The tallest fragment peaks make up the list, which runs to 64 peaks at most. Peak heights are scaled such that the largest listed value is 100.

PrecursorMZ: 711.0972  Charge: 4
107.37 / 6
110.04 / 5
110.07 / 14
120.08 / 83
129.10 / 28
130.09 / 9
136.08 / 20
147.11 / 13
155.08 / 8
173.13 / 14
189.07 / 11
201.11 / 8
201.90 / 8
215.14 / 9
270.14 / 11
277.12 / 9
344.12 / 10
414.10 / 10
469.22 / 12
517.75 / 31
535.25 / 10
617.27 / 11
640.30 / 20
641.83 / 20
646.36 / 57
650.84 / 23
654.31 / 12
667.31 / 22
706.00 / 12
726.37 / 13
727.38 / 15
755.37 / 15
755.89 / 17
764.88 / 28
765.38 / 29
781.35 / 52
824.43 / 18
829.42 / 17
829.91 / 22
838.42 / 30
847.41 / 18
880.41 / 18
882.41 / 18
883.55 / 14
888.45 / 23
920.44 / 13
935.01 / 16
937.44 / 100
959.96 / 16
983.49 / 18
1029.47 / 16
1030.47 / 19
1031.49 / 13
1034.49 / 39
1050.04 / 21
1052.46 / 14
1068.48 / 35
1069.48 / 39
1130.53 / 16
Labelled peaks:
y1	147.11
y5	667.31
y6	781.35
y7	880.41
y8	937.44
y8++	469.22
y9	1068.48
y23++++	654.31
b6	646.36
y1-H2O	129.10
y1-NH3	130.09
y4-H2O	535.25
b7-NH3	726.37
b14-H2O++	755.37
Imm-F	120.08
Imm-Y	136.08
y9 isotope	1069.48
What it could be:
1) KVIM(ox)SAPPKDDTPMFVMGVNNDQYK 0.90
Theoretical neutral mass: 2840.3547 Da | Precursor error: +1.8 ppm | Share of listed intensity explained: 44% | Bond coverage: 8 of 24 | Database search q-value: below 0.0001 | Source protein: Glyceraldehyde-3-phosphate dehydrogenase (GAPDH1, A0A125YJ40) | Residues: 266-290 | Observed mass: 2840.360 Da

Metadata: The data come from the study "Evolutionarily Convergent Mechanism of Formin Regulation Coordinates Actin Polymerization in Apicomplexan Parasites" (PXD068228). Organism: Toxoplasma gondii ME49. Recorded for this sample: strain: ME49; extract: in-gel tryptic digest. Digested with trypsin. For these measurements the instrument was Orbitrap Eclipse.